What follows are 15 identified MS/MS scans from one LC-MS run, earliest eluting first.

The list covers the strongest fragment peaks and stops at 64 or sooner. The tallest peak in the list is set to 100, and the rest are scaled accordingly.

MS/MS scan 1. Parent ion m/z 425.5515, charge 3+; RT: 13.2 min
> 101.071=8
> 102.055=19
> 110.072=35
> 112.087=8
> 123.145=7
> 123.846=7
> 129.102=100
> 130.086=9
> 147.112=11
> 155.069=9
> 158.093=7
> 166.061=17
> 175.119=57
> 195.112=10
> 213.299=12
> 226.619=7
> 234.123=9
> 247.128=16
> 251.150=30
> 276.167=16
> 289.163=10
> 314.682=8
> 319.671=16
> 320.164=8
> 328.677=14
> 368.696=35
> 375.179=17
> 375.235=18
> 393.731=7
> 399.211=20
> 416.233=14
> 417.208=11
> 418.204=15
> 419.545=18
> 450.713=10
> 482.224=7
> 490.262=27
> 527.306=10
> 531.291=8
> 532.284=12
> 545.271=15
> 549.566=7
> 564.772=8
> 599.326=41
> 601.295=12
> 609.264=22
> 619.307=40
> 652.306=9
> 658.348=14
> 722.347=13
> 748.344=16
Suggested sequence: RQNKEEDVTR
Confidence in the match: 99%
Elemental formula: C50H87N19O20
Protein match: Glycine receptor subunit alpha-2 (Glra2, Q7TNC8)
Peak labels: 175.119 -> y1; 276.167 -> y2; 375.235 -> y3; 490.262 -> y4; 619.307 -> y5; 748.344 -> y6; 399.211 -> b3; 527.306 -> b4; 328.677 -> b5++; 450.713 -> b7++; 158.093 -> y1-NH3; 601.295 -> y5-H2O; 319.671 -> b5-H2O++; 320.164 -> b5-NH3++; 101.071 -> Imm-Q; 102.055 -> Imm-E; 112.087 -> Imm-R-NH3

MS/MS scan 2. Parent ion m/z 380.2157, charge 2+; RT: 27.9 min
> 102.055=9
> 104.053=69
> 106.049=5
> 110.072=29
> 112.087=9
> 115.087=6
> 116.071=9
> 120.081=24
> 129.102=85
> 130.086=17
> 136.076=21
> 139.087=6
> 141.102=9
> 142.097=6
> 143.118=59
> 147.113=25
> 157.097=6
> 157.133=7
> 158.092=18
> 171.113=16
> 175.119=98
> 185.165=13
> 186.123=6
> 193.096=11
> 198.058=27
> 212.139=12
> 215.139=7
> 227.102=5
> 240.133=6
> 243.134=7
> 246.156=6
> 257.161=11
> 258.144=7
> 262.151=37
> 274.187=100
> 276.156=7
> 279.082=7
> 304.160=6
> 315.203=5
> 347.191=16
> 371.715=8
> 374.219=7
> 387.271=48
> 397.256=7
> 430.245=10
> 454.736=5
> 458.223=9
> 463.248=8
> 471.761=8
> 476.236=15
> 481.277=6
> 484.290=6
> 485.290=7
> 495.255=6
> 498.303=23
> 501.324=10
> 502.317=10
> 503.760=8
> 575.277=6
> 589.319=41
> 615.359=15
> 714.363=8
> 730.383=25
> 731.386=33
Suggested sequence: AVIEAEK
Confidence in the match: 99%
Elemental formula: C33H58N8O12
Protein match: Erlin-1 (Erlin1, Q91X78)
Peak labels: 147.113 -> y1; 276.156 -> y2; 347.191 -> y3; 476.236 -> y4; 589.319 -> y5; 171.113 -> b2; 129.102 -> y1-H2O; 130.086 -> y1-NH3; 258.144 -> y2-H2O; 458.223 -> y4-H2O; 143.118 -> a2; 102.055 -> Imm-E

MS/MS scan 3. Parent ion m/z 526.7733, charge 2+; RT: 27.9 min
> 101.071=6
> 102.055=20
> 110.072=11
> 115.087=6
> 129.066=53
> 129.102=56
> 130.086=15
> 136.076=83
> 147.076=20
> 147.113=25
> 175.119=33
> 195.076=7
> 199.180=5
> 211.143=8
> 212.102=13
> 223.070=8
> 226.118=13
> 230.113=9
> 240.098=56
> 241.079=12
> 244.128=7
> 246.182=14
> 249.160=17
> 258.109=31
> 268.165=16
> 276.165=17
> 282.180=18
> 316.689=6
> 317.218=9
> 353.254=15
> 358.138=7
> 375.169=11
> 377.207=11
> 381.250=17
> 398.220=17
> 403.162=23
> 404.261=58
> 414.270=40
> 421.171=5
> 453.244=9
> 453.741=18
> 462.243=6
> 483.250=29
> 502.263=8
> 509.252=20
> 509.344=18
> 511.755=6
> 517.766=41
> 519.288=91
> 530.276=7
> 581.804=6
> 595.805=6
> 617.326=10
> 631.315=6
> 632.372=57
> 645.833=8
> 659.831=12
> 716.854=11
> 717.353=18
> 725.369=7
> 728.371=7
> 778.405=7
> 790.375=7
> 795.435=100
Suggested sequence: EQYIDKTR
Confidence in the match: 99%
Elemental formula: C45H73N13O16
Protein match: A-type potassium channel modulatory protein DPP6 (Dpp6, Q9Z218)
Peak labels: 175.119 -> y1; 276.165 -> y2; 404.261 -> y3; 519.288 -> y4; 632.372 -> y5; 316.689 -> y5++; 795.435 -> y6; 398.220 -> y6++; 258.109 -> b2; 421.171 -> b3; 502.263 -> y4-NH3; 778.405 -> y6-NH3; 453.244 -> y7-H2O++; 453.741 -> y7-NH3++; 240.098 -> b2-H2O; 241.079 -> b2-NH3; 403.162 -> b3-H2O; 102.055 -> a1; 230.113 -> a2; 517.766 -> prec-H2O++; 244.128 -> int DK; 101.071 -> Imm-Q; 136.076 -> Imm-Y

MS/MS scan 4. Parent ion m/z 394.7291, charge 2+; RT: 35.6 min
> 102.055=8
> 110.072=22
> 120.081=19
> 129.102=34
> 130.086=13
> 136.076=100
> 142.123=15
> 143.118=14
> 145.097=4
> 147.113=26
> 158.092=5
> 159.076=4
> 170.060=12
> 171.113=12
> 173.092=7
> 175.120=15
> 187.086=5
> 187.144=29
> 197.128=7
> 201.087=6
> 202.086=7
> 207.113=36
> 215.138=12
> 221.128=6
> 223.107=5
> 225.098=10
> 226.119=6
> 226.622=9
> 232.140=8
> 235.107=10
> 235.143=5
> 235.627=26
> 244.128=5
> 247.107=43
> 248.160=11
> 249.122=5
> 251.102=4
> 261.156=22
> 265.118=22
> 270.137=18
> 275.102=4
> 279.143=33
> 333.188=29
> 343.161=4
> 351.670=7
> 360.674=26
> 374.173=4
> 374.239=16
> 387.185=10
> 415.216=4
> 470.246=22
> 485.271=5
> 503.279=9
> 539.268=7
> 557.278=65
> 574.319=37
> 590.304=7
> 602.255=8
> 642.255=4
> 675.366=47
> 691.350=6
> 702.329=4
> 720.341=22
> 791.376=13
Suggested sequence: ITAELNK
Confidence in the match: 99%
Elemental formula: C34H61N9O12
Protein match: Microtubule cross-linking factor 3 (Mtcl3, Q6NZL0)
Peak labels: 147.113 -> y1; 261.156 -> y2; 374.239 -> y3; 503.279 -> y4; 574.319 -> y5; 675.366 -> y6; 215.138 -> b2; 415.216 -> b4; 129.102 -> y1-H2O; 130.086 -> y1-NH3; 244.128 -> y2-NH3; 485.271 -> y4-H2O; 197.128 -> b2-H2O; 187.144 -> a2; 102.055 -> Imm-E
Probably co-isolated: EYVAYSHTGR (3+, m/z 394.86): 175.120 -> y1; 232.140 -> y2; 333.188 -> y3; 470.246 -> y4; 557.278 -> y5; 720.341 -> y6; 791.376 -> y7

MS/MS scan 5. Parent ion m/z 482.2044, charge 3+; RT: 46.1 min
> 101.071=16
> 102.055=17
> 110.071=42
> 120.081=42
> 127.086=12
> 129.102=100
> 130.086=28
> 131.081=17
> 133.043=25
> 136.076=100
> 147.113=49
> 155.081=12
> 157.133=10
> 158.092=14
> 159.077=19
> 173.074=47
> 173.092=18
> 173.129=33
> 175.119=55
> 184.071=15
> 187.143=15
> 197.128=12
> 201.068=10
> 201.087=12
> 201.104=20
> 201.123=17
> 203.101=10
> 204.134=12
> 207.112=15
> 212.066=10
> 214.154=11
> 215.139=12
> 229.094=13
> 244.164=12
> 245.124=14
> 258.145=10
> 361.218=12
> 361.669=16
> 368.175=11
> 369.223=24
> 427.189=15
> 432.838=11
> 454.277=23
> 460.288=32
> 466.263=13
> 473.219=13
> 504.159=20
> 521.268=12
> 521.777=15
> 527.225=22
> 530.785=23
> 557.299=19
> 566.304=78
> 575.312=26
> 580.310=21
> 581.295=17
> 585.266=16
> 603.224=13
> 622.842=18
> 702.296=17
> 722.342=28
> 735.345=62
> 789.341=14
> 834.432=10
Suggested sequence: NNYAEMHAYM[+15.9949]GK
Confidence in the match: 99%
Elemental formula: C61H89N17O20S2
Protein match: Glutamate receptor ionotropic, NMDA 2B (Grin2b, Q01097)
Peak labels: 147.113 -> y1; 204.134 -> y2; 585.266 -> y5; 361.669 -> y6++; 427.189 -> y7++; 527.225 -> y9++; 229.094 -> b2; 129.102 -> y1-H2O; 130.086 -> y1-NH3; 521.268 -> y5-CH4SO; 212.066 -> b2-NH3; 102.055 -> Imm-E; 110.071 -> Imm-H; 136.076 -> Imm-Y

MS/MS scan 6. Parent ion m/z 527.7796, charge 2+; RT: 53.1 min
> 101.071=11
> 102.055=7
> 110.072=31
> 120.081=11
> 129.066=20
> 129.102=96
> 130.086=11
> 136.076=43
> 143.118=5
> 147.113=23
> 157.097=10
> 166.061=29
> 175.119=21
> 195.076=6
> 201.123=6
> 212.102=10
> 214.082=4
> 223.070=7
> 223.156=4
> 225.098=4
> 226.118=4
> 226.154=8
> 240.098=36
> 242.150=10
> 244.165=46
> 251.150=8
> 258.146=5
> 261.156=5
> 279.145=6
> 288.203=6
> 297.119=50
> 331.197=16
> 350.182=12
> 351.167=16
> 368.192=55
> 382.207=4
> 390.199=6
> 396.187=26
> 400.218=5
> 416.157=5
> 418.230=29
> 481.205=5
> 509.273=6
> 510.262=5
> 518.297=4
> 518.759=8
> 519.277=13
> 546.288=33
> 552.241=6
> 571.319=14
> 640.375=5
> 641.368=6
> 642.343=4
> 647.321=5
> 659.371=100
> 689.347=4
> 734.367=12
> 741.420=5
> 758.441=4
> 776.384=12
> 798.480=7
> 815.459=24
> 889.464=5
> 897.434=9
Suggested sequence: [-17.0265]-QQGVLQSSPK
Confidence in the match: 99%
Elemental formula: C45H75N13O16
Protein match: Phospholipid phosphatase-related protein type 4 (Plppr4, Q7TME0)
Peak labels: 147.113 -> y1; 244.165 -> y2; 331.197 -> y3; 418.230 -> y4; 546.288 -> y5; 659.371 -> y6; 758.441 -> y7; 815.459 -> y8; 240.098 -> b2; 297.119 -> b3; 396.187 -> b4; 509.273 -> b5; 129.102 -> y1-H2O; 130.086 -> y1-NH3; 226.154 -> y2-H2O; 400.218 -> y4-H2O; 642.343 -> y6-NH3; 741.420 -> y7-NH3; 223.070 -> b2-NH3; 212.102 -> a2; 368.192 -> a4; 157.097 -> int GV; 242.150 -> int LQ; 101.071 -> Imm-Q

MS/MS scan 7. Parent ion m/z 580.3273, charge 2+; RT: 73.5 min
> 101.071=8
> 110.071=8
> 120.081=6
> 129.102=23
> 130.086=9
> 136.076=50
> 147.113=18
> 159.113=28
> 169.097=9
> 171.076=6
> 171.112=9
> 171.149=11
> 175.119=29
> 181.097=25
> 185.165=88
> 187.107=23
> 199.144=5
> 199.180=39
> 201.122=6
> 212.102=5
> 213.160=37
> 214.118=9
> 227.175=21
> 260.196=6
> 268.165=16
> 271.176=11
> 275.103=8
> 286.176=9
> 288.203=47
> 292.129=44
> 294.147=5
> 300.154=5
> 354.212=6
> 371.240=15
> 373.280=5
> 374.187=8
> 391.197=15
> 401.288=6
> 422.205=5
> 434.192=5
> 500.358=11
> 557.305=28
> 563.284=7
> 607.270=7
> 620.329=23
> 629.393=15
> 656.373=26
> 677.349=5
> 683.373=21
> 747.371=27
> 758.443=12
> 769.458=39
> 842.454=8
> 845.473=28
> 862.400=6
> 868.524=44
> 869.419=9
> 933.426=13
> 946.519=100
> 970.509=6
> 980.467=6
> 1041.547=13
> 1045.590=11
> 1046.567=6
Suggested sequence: YQVLVGEPVR
Confidence in the match: 99%
Elemental formula: C53H86N14O15
Protein match: Interleukin-1 receptor accessory protein-like 1 (Il1rapl1, P59823)
Peak labels: 175.119 -> y1; 371.240 -> y3; 557.305 -> y5; 656.373 -> y6; 769.458 -> y7; 868.524 -> y8; 292.129 -> b2; 391.197 -> b3; 354.212 -> y3-NH3; 275.103 -> b2-NH3; 101.071 -> Imm-Q; 136.076 -> Imm-Y
Probably co-isolated: IVTSEEVIIR (2+, m/z 579.84): 213.160 -> b2; 288.203 -> y2; 401.288 -> y3; 500.358 -> y4; 758.443 -> y6; 845.473 -> y7; 946.519 -> y8; 1045.590 -> y9

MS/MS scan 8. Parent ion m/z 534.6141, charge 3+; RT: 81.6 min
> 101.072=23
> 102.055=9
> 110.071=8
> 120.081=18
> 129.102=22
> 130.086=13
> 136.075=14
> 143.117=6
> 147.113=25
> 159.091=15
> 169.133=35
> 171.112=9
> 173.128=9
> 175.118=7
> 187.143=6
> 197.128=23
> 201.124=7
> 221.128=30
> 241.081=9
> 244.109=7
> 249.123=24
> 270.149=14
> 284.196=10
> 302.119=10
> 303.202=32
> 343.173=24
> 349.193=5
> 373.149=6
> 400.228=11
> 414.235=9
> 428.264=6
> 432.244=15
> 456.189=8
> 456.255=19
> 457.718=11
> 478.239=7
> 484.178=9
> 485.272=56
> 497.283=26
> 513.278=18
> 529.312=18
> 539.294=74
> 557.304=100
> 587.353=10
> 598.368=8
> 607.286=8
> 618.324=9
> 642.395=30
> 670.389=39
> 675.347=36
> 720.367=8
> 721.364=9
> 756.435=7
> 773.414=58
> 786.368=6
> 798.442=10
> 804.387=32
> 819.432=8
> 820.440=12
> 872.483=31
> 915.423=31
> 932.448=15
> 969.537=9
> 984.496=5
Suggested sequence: RGEITIQEGWEGVK
Confidence in the match: 99%
Elemental formula: C70H112N20O23
Protein match: Ras-related protein Rab-39B (Rab39b, Q8BHC1)
Peak labels: 147.113 -> y1; 303.202 -> y3; 432.244 -> y4; 618.324 -> y5; 675.347 -> y6; 804.387 -> y7; 932.448 -> y8; 343.173 -> b3; 456.255 -> b4; 557.304 -> b5; 670.389 -> b6; 798.442 -> b7; 129.102 -> y1-H2O; 130.086 -> y1-NH3; 414.235 -> y4-H2O; 786.368 -> y7-H2O; 915.423 -> y8-NH3; 457.718 -> y8-H2O++; 539.294 -> b5-H2O; 270.149 -> b5-H2O++; 428.264 -> a4; 529.312 -> a5; 642.395 -> a6; 244.109 -> int GW; 373.149 -> int EGW; 101.072 -> Imm-Q; 102.055 -> Imm-E; 159.091 -> Imm-W

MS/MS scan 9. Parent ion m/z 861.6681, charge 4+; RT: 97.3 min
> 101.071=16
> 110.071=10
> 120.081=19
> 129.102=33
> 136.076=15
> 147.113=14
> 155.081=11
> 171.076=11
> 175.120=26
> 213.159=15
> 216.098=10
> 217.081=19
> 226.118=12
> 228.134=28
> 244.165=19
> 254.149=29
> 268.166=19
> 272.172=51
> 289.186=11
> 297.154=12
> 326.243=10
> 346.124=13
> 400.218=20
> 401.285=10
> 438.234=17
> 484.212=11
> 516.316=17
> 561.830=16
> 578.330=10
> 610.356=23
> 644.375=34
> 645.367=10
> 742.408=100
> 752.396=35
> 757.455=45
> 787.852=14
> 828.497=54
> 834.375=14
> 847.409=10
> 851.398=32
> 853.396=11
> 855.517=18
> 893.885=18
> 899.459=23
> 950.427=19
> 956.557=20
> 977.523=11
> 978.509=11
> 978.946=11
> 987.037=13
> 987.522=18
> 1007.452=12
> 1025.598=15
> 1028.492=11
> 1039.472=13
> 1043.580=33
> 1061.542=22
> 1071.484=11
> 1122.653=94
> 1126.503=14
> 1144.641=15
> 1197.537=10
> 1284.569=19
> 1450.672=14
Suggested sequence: KAVLASM[+15.9949]DNENM[+15.9949]HTPDIGGQGTTSQAIQDIIR
Confidence in the match: 90%
Elemental formula: C141H235N43O53S2
Protein match: Isocitrate dehydrogenase [NAD] subunit gamma 1, mitochondrial (Idh3g, P70404)
Peak labels: 175.120 -> y1; 401.285 -> y3; 516.316 -> y4; 644.375 -> y5; 757.455 -> y6; 828.497 -> y7; 956.557 -> y8; 1043.580 -> y9; 1144.641 -> y10; 787.852 -> b14++; 893.885 -> b16++; 950.427 -> b17++; 978.946 -> b18++; 1007.452 -> b19++; 1071.484 -> b20++; 228.134 -> int IGG; 400.218 -> int SQAI; 101.071 -> Imm-Q; 110.071 -> Imm-H

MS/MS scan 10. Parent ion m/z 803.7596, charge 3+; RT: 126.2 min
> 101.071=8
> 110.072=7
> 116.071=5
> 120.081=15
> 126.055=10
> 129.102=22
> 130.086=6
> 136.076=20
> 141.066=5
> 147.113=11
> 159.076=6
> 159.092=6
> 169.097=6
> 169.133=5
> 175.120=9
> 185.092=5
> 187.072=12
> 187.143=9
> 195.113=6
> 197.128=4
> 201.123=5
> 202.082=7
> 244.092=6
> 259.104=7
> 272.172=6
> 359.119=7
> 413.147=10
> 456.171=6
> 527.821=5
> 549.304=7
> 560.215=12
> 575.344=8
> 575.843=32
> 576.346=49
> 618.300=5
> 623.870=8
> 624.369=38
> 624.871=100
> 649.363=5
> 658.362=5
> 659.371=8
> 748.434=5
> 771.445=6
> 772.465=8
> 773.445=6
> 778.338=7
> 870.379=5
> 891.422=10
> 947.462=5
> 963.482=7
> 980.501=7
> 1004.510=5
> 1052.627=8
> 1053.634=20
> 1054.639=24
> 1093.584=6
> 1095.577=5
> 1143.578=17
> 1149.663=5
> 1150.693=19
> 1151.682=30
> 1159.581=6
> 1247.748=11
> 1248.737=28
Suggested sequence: GEYKDNALLAQLIQDKLDAYK
Confidence in the match: 90%
Elemental formula: C108H173N27O35
Protein match: Syntaxin-binding protein 1 (Stxbp1, O08599)
Peak labels: 147.113 -> y1; 980.501 -> y8; 1093.584 -> y9; 187.072 -> b2; 778.338 -> b7; 891.422 -> b8; 1004.510 -> b9; 129.102 -> y1-H2O; 130.086 -> y1-NH3; 963.482 -> y8-NH3; 159.076 -> a2; 101.071 -> Imm-Q; 136.076 -> Imm-Y
Probably co-isolated: ADGDPPPAILWLSPR (2+, m/z 802.93): 175.120 -> y1; 244.092 -> b3; 272.172 -> y2; 359.119 -> b4; 456.171 -> b5; 1052.627 -> y9

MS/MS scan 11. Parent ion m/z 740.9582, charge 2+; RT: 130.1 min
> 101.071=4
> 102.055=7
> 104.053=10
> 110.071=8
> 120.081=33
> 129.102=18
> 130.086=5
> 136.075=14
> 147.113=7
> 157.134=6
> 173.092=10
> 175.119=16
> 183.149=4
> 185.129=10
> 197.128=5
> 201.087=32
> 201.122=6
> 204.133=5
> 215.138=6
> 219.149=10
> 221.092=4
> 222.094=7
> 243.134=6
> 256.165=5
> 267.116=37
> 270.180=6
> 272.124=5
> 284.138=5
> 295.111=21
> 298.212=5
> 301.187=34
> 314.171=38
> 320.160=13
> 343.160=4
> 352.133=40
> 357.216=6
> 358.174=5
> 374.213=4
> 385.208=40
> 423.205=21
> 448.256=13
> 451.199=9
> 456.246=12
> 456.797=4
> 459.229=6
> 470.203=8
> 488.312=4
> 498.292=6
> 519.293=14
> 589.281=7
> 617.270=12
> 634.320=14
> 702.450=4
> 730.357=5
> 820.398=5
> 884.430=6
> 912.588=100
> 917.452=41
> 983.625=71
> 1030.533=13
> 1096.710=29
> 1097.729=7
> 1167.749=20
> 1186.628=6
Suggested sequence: AEIAIAPLTITLVR
Confidence in the match: 99%
Elemental formula: C68H121N17O19
Peak labels: 175.119 -> y1; 702.450 -> y6; 912.588 -> y8; 456.797 -> y8++; 983.625 -> y9; 1096.710 -> y10; 1167.749 -> y11; 201.087 -> b2; 314.171 -> b3; 385.208 -> b4; 498.292 -> b5; 173.092 -> a2; 357.216 -> a4; 256.165 -> int AIA; 298.212 -> int IAI; 102.055 -> Imm-E

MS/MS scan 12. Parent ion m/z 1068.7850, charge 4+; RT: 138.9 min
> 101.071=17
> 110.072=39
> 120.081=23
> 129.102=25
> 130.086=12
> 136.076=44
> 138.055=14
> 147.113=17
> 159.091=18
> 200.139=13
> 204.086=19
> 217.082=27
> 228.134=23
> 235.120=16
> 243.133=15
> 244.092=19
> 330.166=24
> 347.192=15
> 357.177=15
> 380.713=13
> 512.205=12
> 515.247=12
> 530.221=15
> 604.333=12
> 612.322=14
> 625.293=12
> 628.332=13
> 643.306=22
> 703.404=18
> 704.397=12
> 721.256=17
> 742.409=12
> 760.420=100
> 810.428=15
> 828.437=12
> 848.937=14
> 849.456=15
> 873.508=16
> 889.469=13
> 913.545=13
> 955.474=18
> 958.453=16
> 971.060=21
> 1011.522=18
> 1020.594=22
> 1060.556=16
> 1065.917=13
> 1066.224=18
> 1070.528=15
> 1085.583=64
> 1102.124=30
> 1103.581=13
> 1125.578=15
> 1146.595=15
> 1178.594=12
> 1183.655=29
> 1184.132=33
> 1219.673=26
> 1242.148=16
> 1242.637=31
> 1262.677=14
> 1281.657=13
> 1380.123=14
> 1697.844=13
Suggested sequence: TADGGQISLDWFDNNNSAYYVDASTRPTILLLPGLTGTSK
Confidence in the match: 90%
Elemental formula: C189H291N49O64
Protein match: Phospholipase ABHD3 (Abhd3, Q91ZH7)
Peak labels: 147.113 -> y1; 760.420 -> y8; 380.713 -> y8++; 873.508 -> y9; 913.545 -> y18++; 971.060 -> y19++; 1020.594 -> y20++; 1102.124 -> y21++; 1183.655 -> y22++; 1262.677 -> y24++; 530.221 -> b6; 643.306 -> b7; 958.453 -> b10; 129.102 -> y1-H2O; 130.086 -> y1-NH3; 742.409 -> y8-H2O; 512.205 -> b6-H2O; 625.293 -> b7-H2O; 244.092 -> int ADG; 101.071 -> Imm-Q; 120.081 -> Imm-F; 136.076 -> Imm-Y; 159.091 -> Imm-W

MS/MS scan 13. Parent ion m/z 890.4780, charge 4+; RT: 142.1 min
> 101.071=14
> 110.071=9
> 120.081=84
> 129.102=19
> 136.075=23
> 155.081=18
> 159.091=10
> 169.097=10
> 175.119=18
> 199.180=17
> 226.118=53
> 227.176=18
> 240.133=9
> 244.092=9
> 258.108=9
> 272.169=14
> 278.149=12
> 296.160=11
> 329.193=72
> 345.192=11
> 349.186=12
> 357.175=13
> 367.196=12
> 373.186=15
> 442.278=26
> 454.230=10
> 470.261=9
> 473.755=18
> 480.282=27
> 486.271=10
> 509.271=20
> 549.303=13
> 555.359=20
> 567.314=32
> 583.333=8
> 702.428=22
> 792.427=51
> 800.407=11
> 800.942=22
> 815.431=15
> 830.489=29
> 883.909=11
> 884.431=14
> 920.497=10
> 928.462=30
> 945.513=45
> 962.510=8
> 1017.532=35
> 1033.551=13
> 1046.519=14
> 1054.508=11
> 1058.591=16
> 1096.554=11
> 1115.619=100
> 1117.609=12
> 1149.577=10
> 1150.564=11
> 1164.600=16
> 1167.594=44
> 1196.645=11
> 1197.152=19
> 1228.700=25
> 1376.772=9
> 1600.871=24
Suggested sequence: LLLQDSEEPAAPPTAISPQPGAFLGLDQFLLGPR
Confidence in the match: 90%
Elemental formula: C163H256N40O49
Protein match: Formin-2 (Fmn2, Q9JL04)
Peak labels: 175.119 -> y1; 272.169 -> y2; 329.193 -> y3; 442.278 -> y4; 555.359 -> y5; 702.428 -> y6; 830.489 -> y7; 945.513 -> y8; 1058.591 -> y9; 1115.619 -> y10; 1228.700 -> y11; 1600.871 -> y15; 800.942 -> y15++; 1196.645 -> y23++; 227.176 -> b2; 928.462 -> b8; 1096.554 -> b10; 1167.594 -> b11; 549.303 -> y10-H2O++; 792.427 -> y15-NH3++; 1149.577 -> b11-H2O; 1150.564 -> b11-NH3; 199.180 -> a2; 155.081 -> int PG; 169.097 -> int PA; 226.118 -> int PQ; 240.133 -> int PAA; 244.092 -> int QD; 278.149 -> int PPT-H2O; 296.160 -> int PPT; 357.175 -> int LQD; 367.196 -> int APPT; 373.186 -> int PGAF; 470.261 -> int LLQD; 480.282 -> int PPTAI; 486.271 -> int PGAFL; 567.314 -> int PPTAIS; 101.071 -> Imm-Q; 120.081 -> Imm-F; 1197.152 -> y23++ 13C

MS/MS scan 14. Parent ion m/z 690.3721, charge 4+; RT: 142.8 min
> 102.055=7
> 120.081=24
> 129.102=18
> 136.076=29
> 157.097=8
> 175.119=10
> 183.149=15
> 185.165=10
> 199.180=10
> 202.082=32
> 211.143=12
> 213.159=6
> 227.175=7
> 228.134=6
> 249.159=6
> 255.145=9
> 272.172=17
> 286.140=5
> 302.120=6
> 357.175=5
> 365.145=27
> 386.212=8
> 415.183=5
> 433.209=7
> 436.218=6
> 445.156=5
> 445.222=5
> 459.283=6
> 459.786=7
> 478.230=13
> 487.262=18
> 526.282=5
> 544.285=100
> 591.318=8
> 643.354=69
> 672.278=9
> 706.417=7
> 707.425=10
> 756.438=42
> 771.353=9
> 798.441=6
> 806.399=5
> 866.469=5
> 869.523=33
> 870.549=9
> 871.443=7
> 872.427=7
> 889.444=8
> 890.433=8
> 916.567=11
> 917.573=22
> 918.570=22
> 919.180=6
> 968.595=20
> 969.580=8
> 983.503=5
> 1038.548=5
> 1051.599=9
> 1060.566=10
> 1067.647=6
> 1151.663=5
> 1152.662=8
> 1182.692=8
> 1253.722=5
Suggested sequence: SNYLLNTTIAGVEEADVVLLVGTNPR
Confidence in the match: 99%
Elemental formula: C121H200N32O41
Protein match: NADH-ubiquinone oxidoreductase 75 kDa subunit, mitochondrial (Ndufs1, Q91VD9)
Peak labels: 175.119 -> y1; 272.172 -> y2; 386.212 -> y3; 487.262 -> y4; 544.285 -> y5; 643.354 -> y6; 756.438 -> y7; 869.523 -> y8; 968.595 -> y9; 1067.647 -> y10; 1182.692 -> y11; 1253.722 -> y12; 202.082 -> b2; 365.145 -> b3; 478.230 -> b4; 591.318 -> b5; 806.399 -> b7; 255.145 -> y2-NH3; 889.444 -> b8-H2O; 890.433 -> b8-NH3; 129.102 -> int GV-CO; 157.097 -> int GV; 185.165 -> int VL-CO; 199.180 -> int LL-CO; 213.159 -> int VL; 227.175 -> int LL; 228.134 -> int LN; 286.140 -> int GVE; 357.175 -> int AGVE; 415.183 -> int GVEE; 445.156 -> int EEAD; 102.055 -> Imm-E; 136.076 -> Imm-Y

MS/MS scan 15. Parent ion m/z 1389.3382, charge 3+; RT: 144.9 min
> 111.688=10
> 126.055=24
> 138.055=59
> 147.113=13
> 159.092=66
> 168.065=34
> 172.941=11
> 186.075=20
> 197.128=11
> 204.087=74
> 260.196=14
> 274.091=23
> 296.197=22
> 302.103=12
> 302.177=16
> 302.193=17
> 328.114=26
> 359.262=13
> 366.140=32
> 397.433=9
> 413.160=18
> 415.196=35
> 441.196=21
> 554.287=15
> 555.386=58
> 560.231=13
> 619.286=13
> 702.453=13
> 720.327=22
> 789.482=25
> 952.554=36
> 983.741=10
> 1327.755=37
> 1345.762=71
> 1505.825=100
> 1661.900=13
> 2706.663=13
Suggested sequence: DIWFGTPEGEFVSM[+15.9949]GVISDGNSYGVPDDLLYSFPVVIK
Confidence in the match: 90%
Elemental formula: C193H281N41O60S
Protein match: Malate dehydrogenase, cytoplasmic (Mdh1, P14152)
Peak labels: 147.113 -> y1; 260.196 -> y2; 359.262 -> y3; 555.386 -> y5; 702.453 -> y6; 789.482 -> y7; 952.554 -> y8; 1505.825 -> y13; 1661.900 -> y15; 415.196 -> b3; 619.286 -> b5; 720.327 -> b6; 197.128 -> int VP; 296.197 -> int PVV; 328.114 -> int PDD; 441.196 -> int PDDL; 560.231 -> int PEGEF; 159.092 -> Imm-W

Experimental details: The origin of the sample is Mus musculus. Sample details: genotype: wild type; material: forebrain; extract: integral membrane fraction (carbonate-extracted); time: adult. The digestion used trypsin.